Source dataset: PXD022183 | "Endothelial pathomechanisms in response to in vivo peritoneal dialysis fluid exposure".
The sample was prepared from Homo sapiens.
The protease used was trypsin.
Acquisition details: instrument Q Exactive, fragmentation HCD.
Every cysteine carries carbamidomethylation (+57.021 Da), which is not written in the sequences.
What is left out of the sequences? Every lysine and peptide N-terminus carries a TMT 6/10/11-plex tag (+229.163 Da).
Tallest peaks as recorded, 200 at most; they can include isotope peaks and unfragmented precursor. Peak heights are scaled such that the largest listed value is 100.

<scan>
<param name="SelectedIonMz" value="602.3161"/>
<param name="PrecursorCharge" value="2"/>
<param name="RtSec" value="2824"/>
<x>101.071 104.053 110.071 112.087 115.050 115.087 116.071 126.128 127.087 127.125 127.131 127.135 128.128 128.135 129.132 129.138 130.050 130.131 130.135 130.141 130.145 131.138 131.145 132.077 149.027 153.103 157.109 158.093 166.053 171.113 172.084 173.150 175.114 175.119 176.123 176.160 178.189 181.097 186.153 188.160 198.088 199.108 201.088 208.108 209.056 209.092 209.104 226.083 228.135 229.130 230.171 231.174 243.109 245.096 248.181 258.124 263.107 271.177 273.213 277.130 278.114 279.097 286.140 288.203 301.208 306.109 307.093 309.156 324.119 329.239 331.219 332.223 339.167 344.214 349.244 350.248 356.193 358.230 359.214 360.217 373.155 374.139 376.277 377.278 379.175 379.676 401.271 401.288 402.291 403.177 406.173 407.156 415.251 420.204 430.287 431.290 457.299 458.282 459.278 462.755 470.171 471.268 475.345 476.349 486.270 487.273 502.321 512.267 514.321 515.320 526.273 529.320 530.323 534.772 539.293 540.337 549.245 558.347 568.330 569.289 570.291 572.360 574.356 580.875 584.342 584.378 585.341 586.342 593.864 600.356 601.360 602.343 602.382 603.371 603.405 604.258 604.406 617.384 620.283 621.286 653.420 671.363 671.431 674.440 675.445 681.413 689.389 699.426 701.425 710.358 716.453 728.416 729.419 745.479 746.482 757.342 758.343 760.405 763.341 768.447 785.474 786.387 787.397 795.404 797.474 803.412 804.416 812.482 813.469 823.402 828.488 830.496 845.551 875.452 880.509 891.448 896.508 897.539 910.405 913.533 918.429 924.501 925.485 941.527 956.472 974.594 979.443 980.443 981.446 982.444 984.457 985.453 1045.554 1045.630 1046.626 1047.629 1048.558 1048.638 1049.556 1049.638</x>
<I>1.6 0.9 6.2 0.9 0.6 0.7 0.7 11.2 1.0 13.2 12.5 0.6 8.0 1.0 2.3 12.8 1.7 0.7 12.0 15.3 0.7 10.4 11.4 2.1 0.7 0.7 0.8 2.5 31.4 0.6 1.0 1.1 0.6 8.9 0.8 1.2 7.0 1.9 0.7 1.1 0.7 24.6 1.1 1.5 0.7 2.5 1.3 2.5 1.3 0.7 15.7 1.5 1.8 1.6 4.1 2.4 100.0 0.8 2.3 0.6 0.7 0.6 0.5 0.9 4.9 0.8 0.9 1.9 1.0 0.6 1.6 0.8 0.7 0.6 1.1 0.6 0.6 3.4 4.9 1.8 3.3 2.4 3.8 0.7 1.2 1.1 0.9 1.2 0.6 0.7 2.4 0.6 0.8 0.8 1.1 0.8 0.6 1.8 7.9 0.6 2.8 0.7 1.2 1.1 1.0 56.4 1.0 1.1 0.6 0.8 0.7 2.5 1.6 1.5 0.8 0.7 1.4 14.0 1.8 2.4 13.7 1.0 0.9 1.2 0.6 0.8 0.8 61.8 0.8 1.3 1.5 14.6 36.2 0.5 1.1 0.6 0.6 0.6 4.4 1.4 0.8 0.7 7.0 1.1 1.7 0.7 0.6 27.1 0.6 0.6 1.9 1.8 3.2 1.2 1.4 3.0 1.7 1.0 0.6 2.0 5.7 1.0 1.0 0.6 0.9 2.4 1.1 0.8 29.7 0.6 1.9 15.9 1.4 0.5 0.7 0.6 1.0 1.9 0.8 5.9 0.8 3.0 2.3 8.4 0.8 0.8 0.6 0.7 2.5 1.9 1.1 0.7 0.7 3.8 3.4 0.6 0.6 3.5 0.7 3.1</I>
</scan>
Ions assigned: 166.053 is y1 +M(ox) | 263.107 is y2 +P | 301.208 is b1 +A | 358.230 is b2 +G | 487.273 is b3 +E | 586.342 is b4 +V | 699.426 is b5 +I | 813.469 is b6 +N | 941.527 is b7 +Q | 199.108 is y2-64 | 245.096 is y2-18 | 373.155 is y3-18 | 374.139 is y3-17 | 568.330 is b4-18 | 681.413 is b5-18 | 924.501 is b7-17 | 273.213 is a1 | 459.278 is a3 | 558.347 is a4 | 671.431 is a5 | 785.474 is a6 | 913.533 is a7 | 228.135 is internal IN | 243.109 is internal NQ | 286.140 is internal GEV | 356.193 is internal INQ | 101.071 is Q immonium | 104.053 is M immonium | 230.171 is intact tag | 126.128 is tag reporter | 127.125 is tag reporter | 127.131 is tag reporter | 127.135 is tag reporter | 128.128 is tag reporter | 128.135 is tag reporter | 129.132 is tag reporter | 129.138 is tag reporter | 130.131 is tag reporter | 130.135 is tag reporter | 130.141 is tag reporter | 130.145 is tag reporter | 131.138 is tag reporter | 131.145 is tag reporter | 231.174 is intact tag 13C
ID: AGEVINQPM(ox), probability 0.95
Modified residues: oxidation on M9; Monoisotopic mass: 1202.6168 Da; Bond coverage: 8 of 8; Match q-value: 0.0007; Source protein: Vinculin (VCL, P18206); Location: 890-898; Protein's organism: Homo sapiens; Observed mass: 1202.618 Da; Termini: one end was not made by the enzyme; Stretches of unproven order: none